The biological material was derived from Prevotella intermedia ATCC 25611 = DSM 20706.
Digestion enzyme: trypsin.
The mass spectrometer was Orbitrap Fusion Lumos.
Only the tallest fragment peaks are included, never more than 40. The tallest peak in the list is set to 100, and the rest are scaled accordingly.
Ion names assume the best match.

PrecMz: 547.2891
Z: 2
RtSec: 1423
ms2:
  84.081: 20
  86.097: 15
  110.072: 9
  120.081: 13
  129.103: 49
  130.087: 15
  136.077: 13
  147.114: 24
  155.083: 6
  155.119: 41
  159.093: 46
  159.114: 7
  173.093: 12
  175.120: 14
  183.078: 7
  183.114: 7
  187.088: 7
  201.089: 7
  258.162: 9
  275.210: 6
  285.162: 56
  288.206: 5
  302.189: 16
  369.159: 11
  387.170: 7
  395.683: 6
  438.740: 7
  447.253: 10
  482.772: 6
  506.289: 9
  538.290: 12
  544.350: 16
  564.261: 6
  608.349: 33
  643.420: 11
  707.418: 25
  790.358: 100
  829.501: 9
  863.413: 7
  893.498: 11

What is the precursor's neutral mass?
1092.564 Da, where the mass equals 2 times (m/z − 1.00728).

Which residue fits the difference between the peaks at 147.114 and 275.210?
The match is lysine (K): gap 128.096, residue mass 128.095.

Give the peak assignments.
147.114 y1; 275.210 y2; 608.349 y5; 707.418 y6; 893.498 y7; 447.253 y7²⁺; 482.772 y8²⁺; 201.089 b2; 387.170 b3; 129.103 y1-H2O; 130.087 y1-NH3; 544.350 y5-CH4SO; 643.420 y6-CH4SO; 829.501 y7-CH4SO; 438.740 y7-NH3²⁺; 183.078 b2-H2O; 369.159 b3-H2O; 173.093 a2; 538.290 prec-H2O²⁺; 84.081 imm K-NH3; 159.093 imm W

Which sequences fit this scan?
- EAWVSM[Oxidation]VKK - high, 99%

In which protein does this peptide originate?
Thioredoxin (CTI16_06425, A0A2G8I5H5), residues 214 to 222; the same sequence is also encoded elsewhere (other genes: 6).

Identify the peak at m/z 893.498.
The peak at m/z 893.498 comes from y7, that is, the last 7 residues (WVSMVKK), charge 1+.